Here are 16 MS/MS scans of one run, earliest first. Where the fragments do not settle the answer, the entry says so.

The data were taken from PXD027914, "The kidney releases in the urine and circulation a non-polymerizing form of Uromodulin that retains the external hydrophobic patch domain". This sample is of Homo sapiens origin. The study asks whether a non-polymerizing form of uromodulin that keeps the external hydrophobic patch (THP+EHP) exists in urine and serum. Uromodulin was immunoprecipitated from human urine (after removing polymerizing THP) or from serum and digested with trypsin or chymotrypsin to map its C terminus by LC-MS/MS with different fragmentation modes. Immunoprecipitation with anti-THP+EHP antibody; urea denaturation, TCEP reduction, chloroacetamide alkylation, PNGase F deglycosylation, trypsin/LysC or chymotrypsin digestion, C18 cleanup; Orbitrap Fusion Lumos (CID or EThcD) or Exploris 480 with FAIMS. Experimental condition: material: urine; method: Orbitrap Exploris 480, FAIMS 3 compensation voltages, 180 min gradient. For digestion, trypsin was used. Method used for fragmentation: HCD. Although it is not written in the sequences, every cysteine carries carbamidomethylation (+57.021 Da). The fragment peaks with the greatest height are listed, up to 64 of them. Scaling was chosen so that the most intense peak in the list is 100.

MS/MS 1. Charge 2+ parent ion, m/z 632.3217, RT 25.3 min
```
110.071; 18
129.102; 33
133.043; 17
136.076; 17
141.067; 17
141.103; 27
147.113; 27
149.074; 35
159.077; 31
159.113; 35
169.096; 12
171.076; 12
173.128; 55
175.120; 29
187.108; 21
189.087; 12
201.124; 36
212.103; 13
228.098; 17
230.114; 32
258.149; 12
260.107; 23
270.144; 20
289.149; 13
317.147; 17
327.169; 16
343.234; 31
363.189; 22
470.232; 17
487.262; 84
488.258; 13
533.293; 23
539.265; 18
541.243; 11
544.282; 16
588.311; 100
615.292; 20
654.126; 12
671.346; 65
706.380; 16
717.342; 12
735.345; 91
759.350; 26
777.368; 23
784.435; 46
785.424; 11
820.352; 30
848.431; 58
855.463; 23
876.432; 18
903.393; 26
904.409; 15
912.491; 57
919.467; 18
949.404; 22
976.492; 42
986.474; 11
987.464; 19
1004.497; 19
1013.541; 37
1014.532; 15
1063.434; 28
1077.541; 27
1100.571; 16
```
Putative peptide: VSTGALM[Oxidation]TPNTR [0.99]
Explained intensity: 51%; Cleavages seen: 8 of 11; Protein: Matrix-remodeling-associated protein 5 (MXRA5, Q9NR99); Position in protein: 1890-1901; Neutral mass: 1262.629 Da
What each peak is:
| m/z | ion |
|---|---|
| 588.311 | y5+ |
| 735.345 | y6+ |
| 487.262 | y4+ |
| 671.346 | y6-CH4SO+ |
| 848.431 | y7+ |
| 912.491 | y9-CH4SO+ |
| 784.435 | y7-CH4SO+ |
| 976.492 | y9+ |
| 1013.541 | y10-CH4SO+ |
| 159.113 | a2+ |
| 230.114 | internal-TGA |
| 175.120 | y1+ |
| 1077.541 | y10+ |
| 187.108 | b2+ |
| 270.144 | b3-H2O+ |
| 919.467 | y8+ |
| 539.265 | y10++ |
| 317.147 | internal-STGA |
| 470.232 | y4-NH3+ |
| 1100.571 | y11-CH4SO+ |
| 327.169 | b4-H2O+ |
| 212.103 | internal-TGA-H2O |
| 717.342 | y6-H2O+ |
| 169.096 | b2-H2O+ |

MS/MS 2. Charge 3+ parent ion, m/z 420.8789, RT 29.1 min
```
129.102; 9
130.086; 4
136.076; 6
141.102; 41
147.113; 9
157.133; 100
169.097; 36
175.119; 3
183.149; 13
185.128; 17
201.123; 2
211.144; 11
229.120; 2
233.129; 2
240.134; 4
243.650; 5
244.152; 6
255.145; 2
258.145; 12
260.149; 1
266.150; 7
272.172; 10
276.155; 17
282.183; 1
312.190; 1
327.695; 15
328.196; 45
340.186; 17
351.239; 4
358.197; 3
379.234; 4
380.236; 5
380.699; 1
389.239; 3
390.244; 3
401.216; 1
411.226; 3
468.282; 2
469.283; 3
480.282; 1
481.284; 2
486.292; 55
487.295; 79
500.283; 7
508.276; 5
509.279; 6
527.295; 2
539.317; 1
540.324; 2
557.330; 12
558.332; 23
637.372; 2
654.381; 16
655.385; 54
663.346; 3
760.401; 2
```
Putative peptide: VEASNPYVEPR [0.90]
Explained intensity: 6%; Cleavages seen: 7 of 10; Protein: Cadherin-6 (CDH6, P55285); Position in protein: 347-357; Neutral mass: 1259.615 Da
What each peak is:
| m/z | ion |
|---|---|
| 272.172 | y2+ |
| 500.283 | y4+ |
| 136.076 | immonium Y |
| 175.119 | y1+ |
| 663.346 | y5+ |
| 229.120 | b2+ |
| 201.123 | a2+ |
| 760.401 | y6+ |
| 255.145 | y2-NH3+ |
| 401.216 | y3+ |
| 380.699 | y6++ |

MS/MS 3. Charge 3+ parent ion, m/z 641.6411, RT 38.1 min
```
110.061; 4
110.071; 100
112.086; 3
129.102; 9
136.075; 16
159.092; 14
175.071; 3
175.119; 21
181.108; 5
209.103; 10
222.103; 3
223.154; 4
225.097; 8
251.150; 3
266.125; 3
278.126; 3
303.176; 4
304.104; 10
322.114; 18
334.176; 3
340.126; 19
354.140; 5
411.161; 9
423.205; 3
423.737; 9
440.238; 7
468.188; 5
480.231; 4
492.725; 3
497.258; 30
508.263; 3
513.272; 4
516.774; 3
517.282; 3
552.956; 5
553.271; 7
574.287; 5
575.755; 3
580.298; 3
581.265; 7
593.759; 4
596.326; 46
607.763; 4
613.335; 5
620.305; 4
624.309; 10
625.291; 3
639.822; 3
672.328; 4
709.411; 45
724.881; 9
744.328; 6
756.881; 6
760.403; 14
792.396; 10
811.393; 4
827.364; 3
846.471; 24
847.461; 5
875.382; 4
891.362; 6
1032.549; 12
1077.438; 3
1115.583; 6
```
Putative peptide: DSHAGLYM[Oxidation]WHLVGHQR [0.99]
Explained intensity: 84%; Cleavages seen: 14 of 15; Protein: Secreted and transmembrane protein 1 (SECTM1, Q8WVN6); Position in protein: 109-124; Neutral mass: 1921.901 Da
What each peak is:
| m/z | ion |
|---|---|
| 110.071 | immonium H |
| 596.326 | y5+ |
| 709.411 | y6+ |
| 497.258 | y4+ |
| 846.471 | y7+ |
| 175.119 | y1+ |
| 340.126 | b3+ |
| 322.114 | b3-H2O+ |
| 136.075 | immonium Y |
| 159.092 | immonium W |
| 760.403 | y13-CH4SO++ |
| 1032.549 | y8+ |
| 209.103 | internal-HA |
| 792.396 | y13++ |
| 724.881 | y12-CH4SO++ |
| 423.737 | y7++ |
| 411.161 | b4+ |
| 225.097 | internal-SH |
| 553.271 | a6+ |
| 440.238 | y3+ |
| 581.265 | b6+ |
| 891.362 | b8+ |
| 1115.583 | y9-CH4SO+ |
| 756.881 | y12++ |
| 744.328 | b7+ |
| 468.188 | b5+ |
| 574.287 | y14+++ |
| 181.108 | internal-HA-CO |
| 620.305 | parent-CH4SO+++ |
| 223.154 | internal-HL-CO |
| 607.763 | b10++ |
| 303.176 | y2+ |
| 480.231 | y4-NH3+ |
| 175.071 | a2+ |
| 1077.438 | b9+ |
| 516.774 | y8++ |
| 112.086 | immonium R-NH3 |
| 266.125 | internal-HQ |
| 508.263 | y8-NH3++ |
| 423.205 | y3-NH3+ |
| 251.150 | internal-HL |
| 827.364 | b8-CH4SO+ |
| 334.176 | internal-GLY |

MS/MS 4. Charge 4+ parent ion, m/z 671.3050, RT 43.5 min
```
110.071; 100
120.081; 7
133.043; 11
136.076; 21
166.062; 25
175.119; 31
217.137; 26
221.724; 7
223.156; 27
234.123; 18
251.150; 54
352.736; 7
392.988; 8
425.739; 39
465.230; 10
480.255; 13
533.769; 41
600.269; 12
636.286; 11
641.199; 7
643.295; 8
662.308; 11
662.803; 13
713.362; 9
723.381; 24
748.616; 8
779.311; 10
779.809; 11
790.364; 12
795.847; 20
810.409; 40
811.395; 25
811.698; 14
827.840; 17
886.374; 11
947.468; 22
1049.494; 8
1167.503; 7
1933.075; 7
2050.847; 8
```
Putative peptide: LHLEGYHGTAGDSM[Oxidation]SYHSGSVFSAR [0.90]
Explained intensity: 47%; Cleavages seen: 7 of 24; Protein: Tenascin-X (TNXB, P22105); Position in protein: 4147-4171; Neutral mass: 2681.191 Da
What each peak is:
| m/z | ion |
|---|---|
| 110.071 | immonium H |
| 251.150 | b2+ |
| 810.409 | y8+ |
| 175.119 | y1+ |
| 223.156 | a2+ |
| 723.381 | y7+ |
| 947.468 | y9+ |
| 136.076 | immonium Y |
| 480.255 | y4+ |
| 465.230 | y9-H2O++ |
| 713.362 | b6+ |
| 120.081 | immonium F |

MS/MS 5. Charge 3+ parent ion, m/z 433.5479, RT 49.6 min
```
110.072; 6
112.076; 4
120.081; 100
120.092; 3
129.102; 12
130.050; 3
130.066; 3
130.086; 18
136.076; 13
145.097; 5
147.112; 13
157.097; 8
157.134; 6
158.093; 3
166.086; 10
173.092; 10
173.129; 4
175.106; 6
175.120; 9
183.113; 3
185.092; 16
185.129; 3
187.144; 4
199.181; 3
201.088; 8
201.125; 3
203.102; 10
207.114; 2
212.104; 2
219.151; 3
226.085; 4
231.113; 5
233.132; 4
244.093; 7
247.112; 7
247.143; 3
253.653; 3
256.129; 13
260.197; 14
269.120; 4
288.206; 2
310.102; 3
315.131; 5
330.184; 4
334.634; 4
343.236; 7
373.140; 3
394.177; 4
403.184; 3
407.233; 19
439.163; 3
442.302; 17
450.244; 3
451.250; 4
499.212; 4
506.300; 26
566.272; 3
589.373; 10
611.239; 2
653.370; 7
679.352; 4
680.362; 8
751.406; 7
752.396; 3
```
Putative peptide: TTAENEFVM[Oxidation]LK [0.99]
Explained intensity: 68%; Cleavages seen: 7 of 10; Protein: Keratin, type II cytoskeletal 5 (KRT5, P13647); Position in protein: 266-276; Neutral mass: 1297.622 Da
What each peak is:
| m/z | ion |
|---|---|
| 120.081 | immonium F |
| 506.300 | y4+ |
| 407.233 | y3+ |
| 130.086 | y1-NH3+ |
| 442.302 | y4-CH4SO+ |
| 185.092 | b2-H2O+ |
| 260.197 | y2+ |
| 256.129 | b3-H2O+ |
| 147.112 | y1+ |
| 129.102 | y1-H2O+ |
| 203.102 | b2+ |
| 589.373 | y5-CH4SO+ |
| 173.092 | internal-TA |
| 201.088 | internal-AE |
| 343.236 | y3-CH4SO+ |
| 653.370 | y5+ |
| 244.093 | internal-EN |
| 247.112 | internal-VM[Oxidation] |
| 175.106 | a2+ |
| 145.097 | internal-TA-CO |
| 315.131 | internal-AEN |
| 394.177 | internal-FVM[Oxidation] |
| 499.212 | b5-H2O+ |
| 247.143 | internal-FV |
| 403.184 | b4+ |
| 219.151 | internal-FV-CO |
| 253.653 | y4++ |

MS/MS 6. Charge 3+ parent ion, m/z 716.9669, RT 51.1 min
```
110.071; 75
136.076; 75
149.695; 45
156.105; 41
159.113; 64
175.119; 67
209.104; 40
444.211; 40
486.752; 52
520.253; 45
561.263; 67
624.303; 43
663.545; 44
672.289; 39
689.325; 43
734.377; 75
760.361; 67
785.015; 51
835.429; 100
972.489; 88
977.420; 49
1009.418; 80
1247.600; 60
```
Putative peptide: YRQEWMDYGCAQEAEGR [0.90]
Explained intensity: 36%; Cleavages seen: 6 of 16; Protein: Plexin domain-containing protein 1 (PLXDC1, Q8IUK5); Position in protein: 338-354; Neutral mass: 2147.879 Da
What each peak is:
| m/z | ion |
|---|---|
| 1009.418 | b7+ |
| 136.076 | immonium Y |
| 760.361 | y7+ |
| 175.119 | y1+ |
| 561.263 | y5+ |
| 977.420 | y9+ |
| 689.325 | y6+ |
| 672.289 | y6-NH3+ |

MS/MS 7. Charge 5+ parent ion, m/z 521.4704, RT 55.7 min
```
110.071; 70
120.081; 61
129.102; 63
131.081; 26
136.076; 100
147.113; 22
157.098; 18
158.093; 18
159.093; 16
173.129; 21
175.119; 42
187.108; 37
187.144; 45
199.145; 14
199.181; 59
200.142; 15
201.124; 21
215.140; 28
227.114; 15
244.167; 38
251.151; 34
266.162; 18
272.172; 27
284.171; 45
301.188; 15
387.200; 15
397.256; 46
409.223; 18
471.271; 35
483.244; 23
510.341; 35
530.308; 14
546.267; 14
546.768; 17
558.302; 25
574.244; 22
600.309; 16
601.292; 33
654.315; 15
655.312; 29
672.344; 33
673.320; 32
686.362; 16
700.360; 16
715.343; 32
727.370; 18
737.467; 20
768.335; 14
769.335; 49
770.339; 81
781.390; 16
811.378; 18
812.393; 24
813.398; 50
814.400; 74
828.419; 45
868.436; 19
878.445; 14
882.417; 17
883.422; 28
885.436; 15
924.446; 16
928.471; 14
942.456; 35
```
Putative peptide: SRLNSNTQGEM[Oxidation]KFEVENLILHK [0.90]
Explained intensity: 31%; Cleavages seen: 9 of 21; Protein: Urokinase-type plasminogen activator (PLAU, P00749); Position in protein: 242-263; Neutral mass: 2602.316 Da
What each peak is:
| m/z | ion |
|---|---|
| 110.071 | immonium H |
| 129.102 | y1-H2O+ |
| 120.081 | immonium F |
| 397.256 | y3+ |
| 284.171 | y2+ |
| 510.341 | y4+ |
| 471.271 | b4+ |
| 672.344 | b6+ |
| 673.320 | b12-NH3++ |
| 655.312 | b6-NH3+ |
| 558.302 | b5+ |
| 147.113 | y1+ |
| 737.467 | y6+ |
| 811.378 | b14-NH3++ |
| 266.162 | y2-H2O+ |
| 227.114 | b2-NH3+ |
| 387.200 | b7++ |
| 530.308 | a5+ |

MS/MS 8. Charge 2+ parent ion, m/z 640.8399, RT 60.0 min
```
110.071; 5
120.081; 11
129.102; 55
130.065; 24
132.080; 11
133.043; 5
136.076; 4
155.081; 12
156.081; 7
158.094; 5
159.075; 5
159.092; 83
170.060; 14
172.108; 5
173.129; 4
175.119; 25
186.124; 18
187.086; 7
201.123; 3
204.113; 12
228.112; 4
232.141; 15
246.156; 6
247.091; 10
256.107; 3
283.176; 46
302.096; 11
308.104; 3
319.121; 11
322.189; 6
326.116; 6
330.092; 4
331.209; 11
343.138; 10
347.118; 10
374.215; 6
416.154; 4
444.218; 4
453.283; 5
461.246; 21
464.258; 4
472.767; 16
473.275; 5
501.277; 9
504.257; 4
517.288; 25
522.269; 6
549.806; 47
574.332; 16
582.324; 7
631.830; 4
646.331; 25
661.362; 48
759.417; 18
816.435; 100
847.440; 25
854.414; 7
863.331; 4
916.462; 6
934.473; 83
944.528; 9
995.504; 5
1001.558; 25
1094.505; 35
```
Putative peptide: [Gln->pyro-Glu]-QAPGKGLEWVGR [0.99]
Explained intensity: 50%; Cleavages seen: 10 of 11; Neutral mass: 1279.665 Da
What each peak is:
| m/z | ion |
|---|---|
| 816.435 | y7+ |
| 159.092 | immonium W |
| 549.806 | y10++ |
| 283.176 | internal-PGK |
| 517.288 | y4+ |
| 175.119 | y1+ |
| 646.331 | y5+ |
| 1001.558 | y9+ |
| 186.124 | internal-GK |
| 759.417 | y6+ |
| 472.767 | y8++ |
| 232.141 | y2+ |
| 155.081 | a2+ |
| 331.209 | y3+ |
| 501.277 | y9++ |
| 944.528 | y8+ |
| 582.324 | internal-PGKGLE |
| 522.269 | b6+ |
| 158.094 | y1-NH3+ |
| 453.283 | internal-PGKGL |
| 631.830 | parent-H2O++ |
| 504.257 | b6-H2O+ |
| 464.258 | y8-NH3++ |

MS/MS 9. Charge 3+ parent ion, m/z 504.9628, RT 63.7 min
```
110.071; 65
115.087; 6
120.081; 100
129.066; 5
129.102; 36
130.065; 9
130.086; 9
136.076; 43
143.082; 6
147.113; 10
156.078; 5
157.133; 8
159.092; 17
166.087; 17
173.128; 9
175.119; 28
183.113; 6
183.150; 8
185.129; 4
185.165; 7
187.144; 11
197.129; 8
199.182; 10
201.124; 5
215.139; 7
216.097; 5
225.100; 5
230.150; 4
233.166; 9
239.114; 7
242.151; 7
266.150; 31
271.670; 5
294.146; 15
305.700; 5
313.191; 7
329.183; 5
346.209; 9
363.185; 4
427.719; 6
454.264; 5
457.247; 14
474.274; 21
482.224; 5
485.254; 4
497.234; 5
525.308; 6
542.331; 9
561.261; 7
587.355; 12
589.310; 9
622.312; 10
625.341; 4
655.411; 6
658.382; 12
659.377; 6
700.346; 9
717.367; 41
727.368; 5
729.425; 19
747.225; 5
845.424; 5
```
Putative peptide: TKLAQLEAALQQAK [0.99]
Explained intensity: 23%; Cleavages seen: 9 of 13; Protein: Keratin, type II cytoskeletal 80 (KRT80, Q6KB66); Position in protein: 343-356; Neutral mass: 1511.867 Da
What each peak is:
| m/z | ion |
|---|---|
| 129.102 | y1-H2O+ |
| 474.274 | y4+ |
| 729.425 | y7+ |
| 457.247 | y4-NH3+ |
| 658.382 | y6+ |
| 587.355 | y5+ |
| 147.113 | y1+ |
| 346.209 | y3+ |
| 542.331 | b5+ |
| 130.086 | y1-NH3+ |
| 525.308 | b5-NH3+ |
| 655.411 | b6+ |
| 271.670 | b5++ |
| 201.124 | y2-NH3+ |
| 329.183 | y3-NH3+ |
| 230.150 | b2+ |

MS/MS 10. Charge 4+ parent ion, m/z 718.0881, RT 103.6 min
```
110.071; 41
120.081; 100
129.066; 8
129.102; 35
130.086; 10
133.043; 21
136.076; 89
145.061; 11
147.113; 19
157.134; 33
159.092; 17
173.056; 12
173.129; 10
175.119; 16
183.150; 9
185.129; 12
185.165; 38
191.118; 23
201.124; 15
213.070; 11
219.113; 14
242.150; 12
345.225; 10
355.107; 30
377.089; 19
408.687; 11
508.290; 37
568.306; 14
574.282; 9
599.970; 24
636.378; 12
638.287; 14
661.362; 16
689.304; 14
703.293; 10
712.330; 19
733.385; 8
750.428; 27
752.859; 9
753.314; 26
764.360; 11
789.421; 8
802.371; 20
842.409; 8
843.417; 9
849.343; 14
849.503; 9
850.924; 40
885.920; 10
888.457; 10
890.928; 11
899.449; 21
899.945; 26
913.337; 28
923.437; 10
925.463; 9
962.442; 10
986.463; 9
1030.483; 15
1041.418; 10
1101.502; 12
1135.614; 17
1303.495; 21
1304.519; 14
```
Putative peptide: ALGAQDLTEAEGWHFFCFQGEATRK [0.90]
Explained intensity: 30%; Cleavages seen: 8 of 24; Protein: Thialysine N-epsilon-acetyltransferase (SAT2, Q96F10); Position in protein: 142-166; Neutral mass: 2868.323 Da
What each peak is:
| m/z | ion |
|---|---|
| 120.081 | immonium F |
| 110.071 | immonium H |
| 129.102 | y1-H2O+ |
| 157.134 | a2+ |
| 133.043 | immonium C(cam) |
| 899.449 | b9+ |
| 147.113 | y1+ |
| 159.092 | immonium W |
| 661.362 | y6+ |
| 242.150 | b3+ |
| 185.129 | b2+ |
| 764.360 | y12++ |
| 130.086 | y1-NH3+ |
| 885.920 | y14++ |
| 789.421 | y7+ |

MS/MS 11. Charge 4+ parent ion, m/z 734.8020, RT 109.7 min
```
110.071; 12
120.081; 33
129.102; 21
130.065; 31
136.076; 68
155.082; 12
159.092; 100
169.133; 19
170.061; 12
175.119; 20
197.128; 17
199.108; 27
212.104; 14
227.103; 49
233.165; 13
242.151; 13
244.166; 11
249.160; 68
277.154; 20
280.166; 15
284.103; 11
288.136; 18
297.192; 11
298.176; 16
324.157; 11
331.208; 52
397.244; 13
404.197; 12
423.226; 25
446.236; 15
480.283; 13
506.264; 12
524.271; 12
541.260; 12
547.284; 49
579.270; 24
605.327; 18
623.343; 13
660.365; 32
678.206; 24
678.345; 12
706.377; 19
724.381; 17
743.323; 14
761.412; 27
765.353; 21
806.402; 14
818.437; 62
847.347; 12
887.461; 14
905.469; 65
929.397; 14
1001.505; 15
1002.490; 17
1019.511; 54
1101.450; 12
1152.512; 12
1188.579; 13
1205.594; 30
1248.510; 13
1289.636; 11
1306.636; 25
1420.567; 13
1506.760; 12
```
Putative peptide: CSDGEELQGPGLSWGDFGDWSDHCPK [0.90]
Explained intensity: 20%; Cleavages seen: 10 of 25; Protein: Vitelline membrane outer layer protein 1 homolog (VMO1, Q7Z5L0); Position in protein: 146-171; Neutral mass: 2935.179 Da
What each peak is:
| m/z | ion |
|---|---|
| 159.092 | immonium W |
| 120.081 | immonium F |
| 678.206 | b6+ |
| 129.102 | y1-H2O+ |
| 743.323 | y6+ |
| 929.397 | y7+ |
| 1420.567 | y12+ |
| 1248.510 | y10+ |
| 541.260 | y4+ |
| 847.347 | y14++ |
| 404.197 | y3+ |
| 1101.450 | y9+ |
| 110.071 | immonium H |
| 244.166 | y2+ |

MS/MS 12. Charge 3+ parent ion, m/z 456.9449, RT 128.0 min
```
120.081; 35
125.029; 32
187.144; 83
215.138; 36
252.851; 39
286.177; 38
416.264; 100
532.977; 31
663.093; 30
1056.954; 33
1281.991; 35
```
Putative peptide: TLAVLLDNILQR [0.90]
Explained intensity: 52%; Cleavages seen: 3 of 11; Protein: Alpha-1,6-mannosylglycoprotein 6-beta-N-acetylglucosaminyltransferase A (MGAT5, Q09328); Position in protein: 85-96; Neutral mass: 1367.813 Da
What each peak is:
| m/z | ion |
|---|---|
| 416.264 | y3+ |
| 187.144 | a2+ |
| 286.177 | b3+ |
| 215.138 | b2+ |

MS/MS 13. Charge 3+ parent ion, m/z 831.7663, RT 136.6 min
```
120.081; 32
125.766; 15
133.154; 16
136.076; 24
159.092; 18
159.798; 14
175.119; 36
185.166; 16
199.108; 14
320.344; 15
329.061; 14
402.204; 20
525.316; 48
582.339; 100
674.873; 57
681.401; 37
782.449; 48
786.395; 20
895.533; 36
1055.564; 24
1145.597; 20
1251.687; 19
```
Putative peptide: TSGGVLWDLESPPVCLTVGPGPVR [0.90]
Explained intensity: 69%; Cleavages seen: 10 of 23; Protein: Rho guanine nucleotide exchange factor 10-like protein (ARHGEF10L, Q9HCE6); Position in protein: 952-975; Neutral mass: 2492.277 Da
What each peak is:
| m/z | ion |
|---|---|
| 582.339 | y6+ |
| 674.873 | y13++ |
| 525.316 | y5+ |
| 782.449 | y8+ |
| 681.401 | y7+ |
| 895.533 | y9+ |
| 175.119 | y1+ |
| 1055.564 | y10+ |
| 402.204 | b5+ |
| 1251.687 | y12+ |
| 159.092 | immonium W |

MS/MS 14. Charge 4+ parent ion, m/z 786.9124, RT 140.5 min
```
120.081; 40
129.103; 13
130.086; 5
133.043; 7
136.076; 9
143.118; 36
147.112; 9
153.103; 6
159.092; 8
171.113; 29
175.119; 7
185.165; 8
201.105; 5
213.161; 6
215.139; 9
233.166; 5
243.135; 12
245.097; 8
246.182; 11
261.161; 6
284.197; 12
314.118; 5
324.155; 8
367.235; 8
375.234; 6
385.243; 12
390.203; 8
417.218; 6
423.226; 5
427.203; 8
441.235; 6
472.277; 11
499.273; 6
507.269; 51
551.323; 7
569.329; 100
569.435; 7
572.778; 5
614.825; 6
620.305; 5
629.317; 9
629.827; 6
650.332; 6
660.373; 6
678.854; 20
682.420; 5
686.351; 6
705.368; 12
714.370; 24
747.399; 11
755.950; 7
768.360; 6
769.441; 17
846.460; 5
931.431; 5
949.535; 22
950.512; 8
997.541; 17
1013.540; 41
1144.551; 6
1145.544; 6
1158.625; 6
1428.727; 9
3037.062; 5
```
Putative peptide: AVLTIDEKGTEAAGAMFLEAIPM[Oxidation]SIPPEVK [0.80]; AVLTIDEKGTEAAGAM[Oxidation]FLEAIPMSIPPEVK [0.10]
Protein: Alpha-1-antitrypsin (SERPINA1, P01009); Position in protein: 360-389; Neutral mass: 3143.620 Da
What each peak is (first sequence):
| m/z | ion |
|---|---|
| 569.329 | y5+ |
| 507.269 | y9++ |
| 1013.540 | y9+ |
| 120.081 | immonium F |
| 143.118 | a2+ |
| 171.113 | b2+ |
| 714.370 | b15++ |
| 949.535 | y9-CH4SO+ |
| 678.854 | b14++ |
| 769.441 | y7+ |
| 129.103 | y1-H2O+ |
| 284.197 | b3+ |
| 705.368 | b15-H2O++ |
| 385.243 | b4+ |
| 243.135 | internal-LE |
| 472.277 | y4+ |
| 246.182 | y2+ |
| 215.139 | internal-LT |
| 147.112 | y1+ |
| 245.097 | internal-PM[Oxidation] |
| 367.235 | b4-H2O+ |
| 324.155 | internal-PPE |
| 185.165 | internal-VL-CO |
| 390.203 | internal-FLE |
| 551.323 | y5-H2O+ |
| 261.161 | internal-FL |
| 614.825 | b12++ |
| 153.103 | b2-H2O+ |
| 650.332 | b13++ |
| 213.161 | internal-VL |
| 130.086 | y1-NH3+ |
| 682.420 | y6+ |
| 233.166 | internal-FL-CO |
| 423.226 | internal-PPEV |

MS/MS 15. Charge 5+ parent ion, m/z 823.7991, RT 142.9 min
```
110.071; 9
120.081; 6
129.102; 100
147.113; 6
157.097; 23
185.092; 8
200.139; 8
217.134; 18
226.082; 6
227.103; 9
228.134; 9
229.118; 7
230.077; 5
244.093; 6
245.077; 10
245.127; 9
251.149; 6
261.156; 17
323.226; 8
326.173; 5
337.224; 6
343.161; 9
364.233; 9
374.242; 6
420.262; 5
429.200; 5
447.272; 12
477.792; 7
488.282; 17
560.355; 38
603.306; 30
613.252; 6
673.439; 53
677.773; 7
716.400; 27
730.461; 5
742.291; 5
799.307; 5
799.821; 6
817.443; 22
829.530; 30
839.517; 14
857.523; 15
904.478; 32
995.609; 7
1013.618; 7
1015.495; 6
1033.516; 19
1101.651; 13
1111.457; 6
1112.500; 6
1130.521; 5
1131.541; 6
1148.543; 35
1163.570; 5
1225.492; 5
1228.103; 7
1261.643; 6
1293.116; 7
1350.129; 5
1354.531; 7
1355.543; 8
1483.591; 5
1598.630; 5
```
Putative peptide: GVPVLHLIPSPFPEVWHTMDDNEENLDESTIDNLNK [0.90]
Explained intensity: 78%; Cleavages seen: 14 of 35; Protein: Glutaminyl-peptide cyclotransferase (QPCT, Q16769); Position in protein: 314-349; Neutral mass: 4113.959 Da
What each peak is:
| m/z | ion |
|---|---|
| 129.102 | a2+ |
| 673.439 | internal-PVLHLI |
| 560.355 | internal-PVLHL |
| 1148.543 | y10+ |
| 904.478 | y8+ |
| 829.530 | b8+ |
| 603.306 | y5+ |
| 716.400 | y6+ |
| 157.097 | b2+ |
| 817.443 | y7+ |
| 1033.516 | y9+ |
| 217.134 | internal-PF-CO |
| 261.156 | y2+ |
| 488.282 | y4+ |
| 447.272 | internal-PVLH |
| 245.077 | internal-DE |
| 227.103 | internal-PE |
| 228.134 | internal-NL |
| 343.161 | internal-NLD |
| 110.071 | immonium H |
| 245.127 | internal-PF |
| 364.233 | internal-LHL |
| 185.092 | internal-PS |
| 200.139 | internal-NL-CO |
| 995.609 | b10-H2O+ |
| 229.118 | internal-EV |
| 1013.618 | b10+ |
| 226.082 | internal-NE-H2O |
| 120.081 | immonium F |
| 244.093 | internal-NE |
| 251.149 | internal-LH |
| 374.242 | y3+ |
| 1261.643 | y11+ |
| 1015.495 | y9-H2O+ |
| 147.113 | y1+ |
| 1130.521 | y10-H2O+ |
| 230.077 | internal-DN |
| 326.173 | internal-PEV |

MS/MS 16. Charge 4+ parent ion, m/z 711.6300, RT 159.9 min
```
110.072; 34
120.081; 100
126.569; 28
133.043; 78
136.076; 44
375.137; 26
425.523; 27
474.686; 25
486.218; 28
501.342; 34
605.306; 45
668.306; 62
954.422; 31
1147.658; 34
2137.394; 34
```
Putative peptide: HVGTEGSMATVGLSQQLFDSALLLLQK [0.60]
Neutral mass: 2842.491 Da
What each peak is:
| m/z | ion |
|---|---|
| 120.081 | immonium F |
| 668.306 | b7+ |
| 1147.658 | y10+ |
| 110.072 | immonium H |
| 501.342 | y4+ |
| 486.218 | b10++ |